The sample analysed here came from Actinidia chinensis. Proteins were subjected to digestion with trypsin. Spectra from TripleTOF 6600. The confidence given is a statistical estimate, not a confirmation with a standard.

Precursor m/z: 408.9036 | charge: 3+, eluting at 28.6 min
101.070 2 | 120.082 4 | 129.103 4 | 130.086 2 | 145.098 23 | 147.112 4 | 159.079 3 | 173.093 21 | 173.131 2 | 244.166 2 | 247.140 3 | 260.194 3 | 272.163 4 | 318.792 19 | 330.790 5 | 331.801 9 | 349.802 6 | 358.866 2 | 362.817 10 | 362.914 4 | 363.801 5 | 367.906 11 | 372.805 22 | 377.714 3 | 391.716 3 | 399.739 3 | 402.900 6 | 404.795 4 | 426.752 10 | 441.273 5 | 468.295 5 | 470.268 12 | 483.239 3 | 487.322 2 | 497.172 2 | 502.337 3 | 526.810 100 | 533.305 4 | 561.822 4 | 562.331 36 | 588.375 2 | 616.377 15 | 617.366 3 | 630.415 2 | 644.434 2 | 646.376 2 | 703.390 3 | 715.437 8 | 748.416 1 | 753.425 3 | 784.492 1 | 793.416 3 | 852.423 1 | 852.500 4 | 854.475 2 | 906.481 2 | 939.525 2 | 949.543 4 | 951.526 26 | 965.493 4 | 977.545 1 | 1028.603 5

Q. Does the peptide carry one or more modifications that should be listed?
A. No, none to report.

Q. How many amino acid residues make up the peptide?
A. 11 amino acid residues.

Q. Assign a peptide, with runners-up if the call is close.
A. TALSHVENLIK (firm, 99%)

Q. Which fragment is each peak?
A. y_1-H2O 129.103 | y_1-NH3 130.086 | a_2 145.098 | y_1 147.112 | b_2 173.093 | y_4²⁺ 244.166 | y_2 260.194 | int. ALS 272.163 | parent-H2O³⁺ 402.900 | y_7²⁺ 426.752 | y_8²⁺ 470.268 | y_4 487.322 | y_9²⁺ 526.810 | y_10²⁺ 562.331 | y_5 616.377 | y_6 715.437 | b_8 852.423 | y_7 852.500 | y_8 939.525 | b_9 965.493

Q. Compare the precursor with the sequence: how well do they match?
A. Using the theoretical m/z of 408.9031, one obtains an error of +1.3 ppm.

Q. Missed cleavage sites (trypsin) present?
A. No site was missed.